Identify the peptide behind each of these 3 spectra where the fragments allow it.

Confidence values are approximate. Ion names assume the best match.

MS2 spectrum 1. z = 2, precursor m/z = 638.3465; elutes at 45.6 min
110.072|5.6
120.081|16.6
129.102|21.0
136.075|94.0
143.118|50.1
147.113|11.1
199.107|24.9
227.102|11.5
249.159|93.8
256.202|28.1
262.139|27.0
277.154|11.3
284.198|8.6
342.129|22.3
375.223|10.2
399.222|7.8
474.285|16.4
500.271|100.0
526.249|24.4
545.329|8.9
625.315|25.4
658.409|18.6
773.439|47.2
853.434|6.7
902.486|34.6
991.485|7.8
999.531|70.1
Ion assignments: y1 147.113, y2 262.139, y3 375.223, y4 474.285, y5 545.329, y6 658.409, y7 773.439, y8 902.486, y9 999.531, y9++ 500.271, b2 277.154, y1-H2O 129.102, a2 249.159, internal PE-CO 199.107, internal PE 227.102, internal LAV 284.198, internal PED 342.129, internal DLAV 399.222, internal PEDLA 526.249, internal PEDLAV 625.315, Imm-Y 136.075
Shortlist: {"LYPEDLAVLDK": "99%"}

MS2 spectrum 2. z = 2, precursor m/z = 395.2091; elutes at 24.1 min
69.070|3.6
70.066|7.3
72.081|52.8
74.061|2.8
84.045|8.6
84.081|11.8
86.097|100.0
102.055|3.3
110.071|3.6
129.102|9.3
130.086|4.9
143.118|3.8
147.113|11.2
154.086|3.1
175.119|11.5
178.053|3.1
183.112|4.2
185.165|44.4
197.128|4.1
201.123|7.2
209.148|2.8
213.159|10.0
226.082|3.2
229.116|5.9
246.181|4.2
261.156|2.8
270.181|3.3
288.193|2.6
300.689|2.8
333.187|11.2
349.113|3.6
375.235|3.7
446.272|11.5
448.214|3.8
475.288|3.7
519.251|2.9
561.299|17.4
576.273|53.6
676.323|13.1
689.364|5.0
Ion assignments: y1 175.119, y3 333.187, y4 446.272, y5 561.299, y6 676.323, b2 229.116, a2 201.123, Imm-L/I 86.097
Shortlist: {"LDDLASR": "55%", "IDDAVTR": "25%"}
More than one peptide fits the precursor and some of the fragments.

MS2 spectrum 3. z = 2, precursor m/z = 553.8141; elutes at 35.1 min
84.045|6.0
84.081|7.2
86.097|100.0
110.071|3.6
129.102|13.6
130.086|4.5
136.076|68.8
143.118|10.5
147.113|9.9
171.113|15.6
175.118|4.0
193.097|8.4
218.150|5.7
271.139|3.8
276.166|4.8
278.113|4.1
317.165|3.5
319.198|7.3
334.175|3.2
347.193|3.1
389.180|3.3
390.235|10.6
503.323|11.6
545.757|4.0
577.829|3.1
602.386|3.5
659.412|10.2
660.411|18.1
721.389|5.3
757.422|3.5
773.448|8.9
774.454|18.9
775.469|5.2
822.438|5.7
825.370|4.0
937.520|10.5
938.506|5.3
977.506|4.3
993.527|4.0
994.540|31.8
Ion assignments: y1 147.113, y2 218.150, y3 319.198, y4 390.235, y5 503.323, y6 602.386, y7 659.412, y8 773.448, y10 993.527, b2 171.113, b3 334.175, y1-H2O 129.102, y1-NH3 130.086, a2 143.118, internal NGV 271.139, internal YN 278.113, Imm-K-NH3 84.081, Imm-L/I 86.097, Imm-Y 136.076
Shortlist: {"IGYNGVIATAK": "99%"}

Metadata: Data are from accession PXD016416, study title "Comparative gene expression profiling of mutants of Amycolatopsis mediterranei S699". This one is from Amycolatopsis mediterranei S699. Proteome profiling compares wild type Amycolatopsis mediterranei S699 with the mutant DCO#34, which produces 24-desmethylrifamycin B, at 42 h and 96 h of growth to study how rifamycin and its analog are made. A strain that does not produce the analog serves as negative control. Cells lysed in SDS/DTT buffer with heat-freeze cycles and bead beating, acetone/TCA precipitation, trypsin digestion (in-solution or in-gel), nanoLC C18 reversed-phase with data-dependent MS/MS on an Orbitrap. Sample conditions: material: cells. Digest: trypsin. Instrument: Q Exactive.